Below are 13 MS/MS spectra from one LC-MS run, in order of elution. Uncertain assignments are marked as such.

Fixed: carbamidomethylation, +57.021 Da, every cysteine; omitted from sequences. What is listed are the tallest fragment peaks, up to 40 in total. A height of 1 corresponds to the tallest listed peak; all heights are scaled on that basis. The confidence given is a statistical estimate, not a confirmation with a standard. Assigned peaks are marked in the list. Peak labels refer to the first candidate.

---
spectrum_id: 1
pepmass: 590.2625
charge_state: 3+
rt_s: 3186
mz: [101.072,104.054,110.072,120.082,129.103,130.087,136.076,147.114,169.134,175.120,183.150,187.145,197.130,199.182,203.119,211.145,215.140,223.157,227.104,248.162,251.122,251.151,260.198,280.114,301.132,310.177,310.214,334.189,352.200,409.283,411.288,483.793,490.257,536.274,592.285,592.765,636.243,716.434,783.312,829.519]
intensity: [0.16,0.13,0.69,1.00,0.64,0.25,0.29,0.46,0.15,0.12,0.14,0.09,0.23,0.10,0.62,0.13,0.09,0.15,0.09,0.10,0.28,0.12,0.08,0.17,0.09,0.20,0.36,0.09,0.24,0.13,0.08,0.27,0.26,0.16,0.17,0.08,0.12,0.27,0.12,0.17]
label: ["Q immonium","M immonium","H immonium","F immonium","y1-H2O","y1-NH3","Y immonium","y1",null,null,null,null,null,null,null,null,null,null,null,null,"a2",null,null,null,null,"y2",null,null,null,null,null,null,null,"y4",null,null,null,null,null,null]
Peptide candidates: {"FMQYHIDHCPEYK selected as M+1": "65%"}

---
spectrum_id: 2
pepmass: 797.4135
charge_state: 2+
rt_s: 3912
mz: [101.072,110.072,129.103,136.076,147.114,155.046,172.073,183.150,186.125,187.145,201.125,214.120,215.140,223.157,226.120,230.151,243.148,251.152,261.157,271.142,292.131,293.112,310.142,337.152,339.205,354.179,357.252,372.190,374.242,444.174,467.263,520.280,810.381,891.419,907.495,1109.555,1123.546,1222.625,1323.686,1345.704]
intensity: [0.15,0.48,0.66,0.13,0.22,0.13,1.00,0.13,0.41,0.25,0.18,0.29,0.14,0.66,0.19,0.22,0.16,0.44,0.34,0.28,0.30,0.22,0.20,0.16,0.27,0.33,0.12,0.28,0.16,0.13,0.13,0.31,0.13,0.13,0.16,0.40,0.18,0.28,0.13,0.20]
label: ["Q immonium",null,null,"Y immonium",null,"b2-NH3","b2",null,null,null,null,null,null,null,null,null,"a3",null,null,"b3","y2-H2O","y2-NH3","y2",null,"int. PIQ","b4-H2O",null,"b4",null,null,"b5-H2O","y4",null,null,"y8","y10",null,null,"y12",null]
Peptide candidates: {"GNVTLSDGTTKPIQY": "99%"}
Chemical formula: C69H112N18O25
Calculated monoisotopic mass: 1592.8046 Da
Intensity explained: 43%
From protein: Large ribosomal subunit protein bL28m (CAALFM_C203950WA, Q5AHG8)
Position in protein: 186-200
Species: Candida albicans

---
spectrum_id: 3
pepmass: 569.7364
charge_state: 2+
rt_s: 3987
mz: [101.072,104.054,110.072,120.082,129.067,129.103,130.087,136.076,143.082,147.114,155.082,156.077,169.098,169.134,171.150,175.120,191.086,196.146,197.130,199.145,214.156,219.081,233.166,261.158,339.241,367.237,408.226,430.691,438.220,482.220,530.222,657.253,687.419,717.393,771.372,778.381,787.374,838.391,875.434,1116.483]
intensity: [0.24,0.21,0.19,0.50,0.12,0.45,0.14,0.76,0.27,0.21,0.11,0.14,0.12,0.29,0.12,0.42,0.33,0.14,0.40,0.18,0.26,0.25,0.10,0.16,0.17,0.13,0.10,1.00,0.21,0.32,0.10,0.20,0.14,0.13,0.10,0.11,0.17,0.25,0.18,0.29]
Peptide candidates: none found

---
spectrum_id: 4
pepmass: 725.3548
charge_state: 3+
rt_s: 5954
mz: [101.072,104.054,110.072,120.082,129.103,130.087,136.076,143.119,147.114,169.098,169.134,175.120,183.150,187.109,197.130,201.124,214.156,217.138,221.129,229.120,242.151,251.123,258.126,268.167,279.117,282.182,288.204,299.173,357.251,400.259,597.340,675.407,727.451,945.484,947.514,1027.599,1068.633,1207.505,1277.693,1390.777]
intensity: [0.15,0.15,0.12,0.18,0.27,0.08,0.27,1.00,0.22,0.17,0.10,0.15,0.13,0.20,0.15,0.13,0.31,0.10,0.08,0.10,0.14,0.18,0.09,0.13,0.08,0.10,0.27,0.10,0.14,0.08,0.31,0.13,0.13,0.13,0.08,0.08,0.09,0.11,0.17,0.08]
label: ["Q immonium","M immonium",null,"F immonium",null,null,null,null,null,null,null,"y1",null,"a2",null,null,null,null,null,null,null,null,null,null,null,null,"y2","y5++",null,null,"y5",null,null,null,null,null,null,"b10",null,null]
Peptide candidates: {"DVDEFRQEMGIQQPPDLR selected as M+1": "60%"}

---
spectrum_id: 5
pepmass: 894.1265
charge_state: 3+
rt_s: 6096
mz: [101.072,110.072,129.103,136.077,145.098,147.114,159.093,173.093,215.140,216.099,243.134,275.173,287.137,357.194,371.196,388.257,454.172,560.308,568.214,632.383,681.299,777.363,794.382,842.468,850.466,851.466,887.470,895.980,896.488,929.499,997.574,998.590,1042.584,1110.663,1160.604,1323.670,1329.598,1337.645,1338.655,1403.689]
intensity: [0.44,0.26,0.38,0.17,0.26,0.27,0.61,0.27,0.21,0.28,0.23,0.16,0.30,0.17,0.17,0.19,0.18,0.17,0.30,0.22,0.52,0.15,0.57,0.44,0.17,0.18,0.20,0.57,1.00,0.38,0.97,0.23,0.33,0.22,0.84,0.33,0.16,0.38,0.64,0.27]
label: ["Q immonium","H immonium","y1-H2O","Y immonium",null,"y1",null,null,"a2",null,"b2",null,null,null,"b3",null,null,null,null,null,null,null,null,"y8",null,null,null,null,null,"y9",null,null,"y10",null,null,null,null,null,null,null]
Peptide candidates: {"LEQPETYHEINPSVISPEAVEGIK selected as M+1": "85%"}
Chemical formula: C119H187N29O41
Calculated monoisotopic mass: 2678.3439 Da
Intensity explained: 24%
From protein: Lon protease homolog 2, peroxisomal (CAALFM_C305360CA, Q59YV0)
Position in protein: 91-114
Species: Candida albicans

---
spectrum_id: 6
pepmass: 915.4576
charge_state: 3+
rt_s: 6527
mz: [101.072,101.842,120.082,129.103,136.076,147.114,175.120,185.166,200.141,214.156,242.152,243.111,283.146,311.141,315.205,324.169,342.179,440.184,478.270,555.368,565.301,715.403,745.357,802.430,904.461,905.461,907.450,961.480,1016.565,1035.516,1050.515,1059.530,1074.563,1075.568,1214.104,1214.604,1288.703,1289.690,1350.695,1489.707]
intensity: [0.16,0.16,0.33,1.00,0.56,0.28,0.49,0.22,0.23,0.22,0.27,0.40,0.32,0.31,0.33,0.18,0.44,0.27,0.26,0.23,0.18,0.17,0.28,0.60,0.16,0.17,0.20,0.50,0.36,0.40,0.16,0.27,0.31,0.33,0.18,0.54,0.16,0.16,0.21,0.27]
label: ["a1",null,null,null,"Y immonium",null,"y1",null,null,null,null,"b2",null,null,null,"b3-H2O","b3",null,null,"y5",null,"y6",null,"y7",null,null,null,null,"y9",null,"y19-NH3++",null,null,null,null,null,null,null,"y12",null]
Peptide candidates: {"QNVPTSPPNDETLGNYTISCGPILR selected as M+1": "85%", "QNVPTSPPN[Deamidated]DETLGNYTISCGPILR": "5%"}
The 1 Da shift has two readings: isotope or deamidation.
Chemical formula: C117H187N33O41S
Calculated monoisotopic mass: 2742.3283 Da
Intensity explained: 32%
From protein: PhoD-like phosphatase domain-containing protein (CAALFM_C504950CA, A0A1D8PP33)
Position in protein: 34-58
Species: Candida albicans

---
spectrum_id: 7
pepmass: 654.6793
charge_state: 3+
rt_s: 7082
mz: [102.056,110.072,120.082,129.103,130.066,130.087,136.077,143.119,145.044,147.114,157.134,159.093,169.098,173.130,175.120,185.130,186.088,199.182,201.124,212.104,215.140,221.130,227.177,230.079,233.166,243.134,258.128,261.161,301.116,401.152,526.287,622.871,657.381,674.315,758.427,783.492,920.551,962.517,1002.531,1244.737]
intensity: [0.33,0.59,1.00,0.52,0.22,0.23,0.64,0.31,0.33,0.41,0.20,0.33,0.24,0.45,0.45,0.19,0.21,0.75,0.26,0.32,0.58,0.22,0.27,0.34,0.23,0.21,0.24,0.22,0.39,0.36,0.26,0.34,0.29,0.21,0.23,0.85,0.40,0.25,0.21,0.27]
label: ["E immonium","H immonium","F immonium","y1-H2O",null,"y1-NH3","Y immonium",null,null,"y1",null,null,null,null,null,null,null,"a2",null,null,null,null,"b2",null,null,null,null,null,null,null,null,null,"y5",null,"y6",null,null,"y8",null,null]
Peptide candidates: {"LIN[Deamidated]DAIDEIGFTPYHLK selected as M+2": "80%"}

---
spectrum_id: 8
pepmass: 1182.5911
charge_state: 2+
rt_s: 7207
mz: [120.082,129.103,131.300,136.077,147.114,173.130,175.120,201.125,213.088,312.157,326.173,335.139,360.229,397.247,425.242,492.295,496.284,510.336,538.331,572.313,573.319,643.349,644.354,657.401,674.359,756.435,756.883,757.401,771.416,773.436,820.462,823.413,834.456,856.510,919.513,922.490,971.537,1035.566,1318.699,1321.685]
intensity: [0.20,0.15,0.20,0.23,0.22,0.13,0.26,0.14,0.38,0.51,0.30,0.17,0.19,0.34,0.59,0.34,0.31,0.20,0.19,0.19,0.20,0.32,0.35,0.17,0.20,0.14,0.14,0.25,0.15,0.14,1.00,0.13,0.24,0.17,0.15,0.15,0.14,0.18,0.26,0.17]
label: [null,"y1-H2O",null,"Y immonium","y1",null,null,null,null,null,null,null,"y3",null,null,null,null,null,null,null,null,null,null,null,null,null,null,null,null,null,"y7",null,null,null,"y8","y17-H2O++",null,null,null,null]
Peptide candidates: {"MNGPTLEDALDANTVPTYVNVK selected as M+2": "45%", "MN[Deamidated]GPTLEDALDANTVPTYVNVK selected as M+1": "10%", "MNGPTLEDALDAN[Deamidated]TVPTYVNVK selected as M+1": "5%"}
The 1 Da shift has two readings: isotope or deamidation.

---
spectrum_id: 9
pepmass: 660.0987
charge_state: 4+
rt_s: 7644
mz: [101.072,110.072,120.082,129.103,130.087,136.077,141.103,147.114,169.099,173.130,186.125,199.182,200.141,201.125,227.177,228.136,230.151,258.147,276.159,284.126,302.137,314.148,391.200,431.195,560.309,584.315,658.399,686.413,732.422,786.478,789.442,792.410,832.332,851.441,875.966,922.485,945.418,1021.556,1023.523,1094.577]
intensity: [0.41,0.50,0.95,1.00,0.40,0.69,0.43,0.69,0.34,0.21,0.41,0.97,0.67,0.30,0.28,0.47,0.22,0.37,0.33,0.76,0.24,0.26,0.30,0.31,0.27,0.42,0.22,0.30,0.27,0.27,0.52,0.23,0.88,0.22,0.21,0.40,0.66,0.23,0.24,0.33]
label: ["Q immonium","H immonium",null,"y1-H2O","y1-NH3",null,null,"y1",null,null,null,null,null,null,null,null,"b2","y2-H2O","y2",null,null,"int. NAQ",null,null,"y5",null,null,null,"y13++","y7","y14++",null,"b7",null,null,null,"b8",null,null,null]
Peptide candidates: {"TKEDQDDIINAQIDHILLANVEK selected as M+2": "90%"}
Chemical formula: C113H187N31O41
Calculated monoisotopic mass: 2634.3501 Da
Intensity explained: 41%
From protein: Sla2p (SLA2, A0A1D8PRF5)
Position in protein: 617-639
Species: Candida albicans

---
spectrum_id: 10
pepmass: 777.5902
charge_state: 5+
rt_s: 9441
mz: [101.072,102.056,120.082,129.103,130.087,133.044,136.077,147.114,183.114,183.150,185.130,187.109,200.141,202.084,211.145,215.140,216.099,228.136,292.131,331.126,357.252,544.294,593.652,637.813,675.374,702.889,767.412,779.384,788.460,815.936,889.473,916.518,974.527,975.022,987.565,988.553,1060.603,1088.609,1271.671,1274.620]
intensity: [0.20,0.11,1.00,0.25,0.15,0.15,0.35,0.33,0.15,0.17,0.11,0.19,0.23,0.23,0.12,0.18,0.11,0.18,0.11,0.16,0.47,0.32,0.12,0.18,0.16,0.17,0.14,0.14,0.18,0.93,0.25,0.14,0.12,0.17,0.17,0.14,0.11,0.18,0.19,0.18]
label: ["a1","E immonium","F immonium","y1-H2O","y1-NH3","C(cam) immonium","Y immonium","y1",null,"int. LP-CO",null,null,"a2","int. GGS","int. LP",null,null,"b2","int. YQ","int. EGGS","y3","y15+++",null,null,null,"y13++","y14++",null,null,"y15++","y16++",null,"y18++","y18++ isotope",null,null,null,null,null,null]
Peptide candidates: {"QVYQMVFDHLLDDGCIGIFPEGGSHDRPDLLPLK selected as M+2": "55%"}

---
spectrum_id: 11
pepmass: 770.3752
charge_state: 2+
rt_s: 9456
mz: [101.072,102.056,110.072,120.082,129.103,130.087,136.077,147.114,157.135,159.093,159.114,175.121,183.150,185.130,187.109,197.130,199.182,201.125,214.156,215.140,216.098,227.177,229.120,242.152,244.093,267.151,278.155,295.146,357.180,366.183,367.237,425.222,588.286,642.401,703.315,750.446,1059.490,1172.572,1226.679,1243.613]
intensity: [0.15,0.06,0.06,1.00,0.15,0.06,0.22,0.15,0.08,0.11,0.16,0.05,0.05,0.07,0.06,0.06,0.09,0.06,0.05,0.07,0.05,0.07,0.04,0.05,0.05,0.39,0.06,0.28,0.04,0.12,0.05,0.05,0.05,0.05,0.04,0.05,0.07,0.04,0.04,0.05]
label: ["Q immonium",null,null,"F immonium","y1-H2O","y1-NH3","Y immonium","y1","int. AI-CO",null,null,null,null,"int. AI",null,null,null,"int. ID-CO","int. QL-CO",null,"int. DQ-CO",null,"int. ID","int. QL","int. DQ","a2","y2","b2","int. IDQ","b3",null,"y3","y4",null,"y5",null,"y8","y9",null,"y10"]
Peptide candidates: {"FFAIDQLDYFMK selected as M+2": "90%"}
Chemical formula: C75H104N14O19S
Calculated monoisotopic mass: 1536.7323 Da
Intensity explained: 77%
From protein: Uncharacterized protein (CAALFM_CR07310WA, A0A1D8PTG3)
Position in protein: 225-236
Species: Candida albicans

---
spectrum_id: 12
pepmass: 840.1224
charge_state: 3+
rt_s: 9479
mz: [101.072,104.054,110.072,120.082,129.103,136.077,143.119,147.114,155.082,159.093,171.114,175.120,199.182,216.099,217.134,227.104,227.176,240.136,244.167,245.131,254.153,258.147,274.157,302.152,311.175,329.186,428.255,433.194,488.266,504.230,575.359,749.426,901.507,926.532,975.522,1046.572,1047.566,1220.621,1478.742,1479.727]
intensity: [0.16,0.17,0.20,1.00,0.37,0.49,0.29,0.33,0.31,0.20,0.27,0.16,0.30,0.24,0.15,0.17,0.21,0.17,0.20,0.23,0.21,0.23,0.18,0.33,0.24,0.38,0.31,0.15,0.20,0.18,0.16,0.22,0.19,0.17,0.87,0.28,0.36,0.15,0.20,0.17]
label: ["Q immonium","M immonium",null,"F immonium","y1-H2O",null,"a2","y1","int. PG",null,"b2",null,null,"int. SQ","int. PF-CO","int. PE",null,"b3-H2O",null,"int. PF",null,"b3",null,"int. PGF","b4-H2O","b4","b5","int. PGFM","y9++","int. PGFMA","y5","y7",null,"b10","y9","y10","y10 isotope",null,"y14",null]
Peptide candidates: {"AVSAVVLSQALPGFMAPESSPFLAK selected as M+1": "90%"}
Chemical formula: C116H185N27O33S
Calculated monoisotopic mass: 2516.3349 Da
Intensity explained: 75%
From protein: Myosin 2 (MYO2, Q5AKW2)
Position in protein: 1305-1329
Species: Candida albicans

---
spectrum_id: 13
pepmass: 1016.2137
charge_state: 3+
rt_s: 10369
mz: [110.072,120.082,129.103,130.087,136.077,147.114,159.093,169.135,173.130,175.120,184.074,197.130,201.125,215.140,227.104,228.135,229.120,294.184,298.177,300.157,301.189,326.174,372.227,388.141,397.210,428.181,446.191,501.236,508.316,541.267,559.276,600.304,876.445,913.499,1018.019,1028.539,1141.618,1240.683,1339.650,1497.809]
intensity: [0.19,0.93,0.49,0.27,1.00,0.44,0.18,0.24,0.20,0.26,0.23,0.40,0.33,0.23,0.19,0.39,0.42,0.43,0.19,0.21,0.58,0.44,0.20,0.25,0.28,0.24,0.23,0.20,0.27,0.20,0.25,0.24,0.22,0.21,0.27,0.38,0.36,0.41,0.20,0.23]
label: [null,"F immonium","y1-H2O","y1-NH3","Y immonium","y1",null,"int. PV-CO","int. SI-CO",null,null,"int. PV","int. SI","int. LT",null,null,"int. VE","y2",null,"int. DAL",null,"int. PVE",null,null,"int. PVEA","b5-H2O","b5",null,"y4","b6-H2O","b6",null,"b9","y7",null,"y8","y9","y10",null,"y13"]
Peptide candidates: {"SATDALFGIYPVEALGSIVLDEYLTIFK selected as M+1": "90%"}
Chemical formula: C144H221N29O43
Calculated monoisotopic mass: 3044.5998 Da
Intensity explained: 72%
From protein: Elf1p (ELF1, A0A1D8PTY4)
Position in protein: 249-276
Species: Candida albicans

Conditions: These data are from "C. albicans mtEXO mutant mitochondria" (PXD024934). Derived from Candida albicans. Sample conditions: material: isolated mitochondria; extract: FASP trypsin digest. Proteolysis: trypsin. Spectra from LTQ Orbitrap Elite, fragmentation method HCD.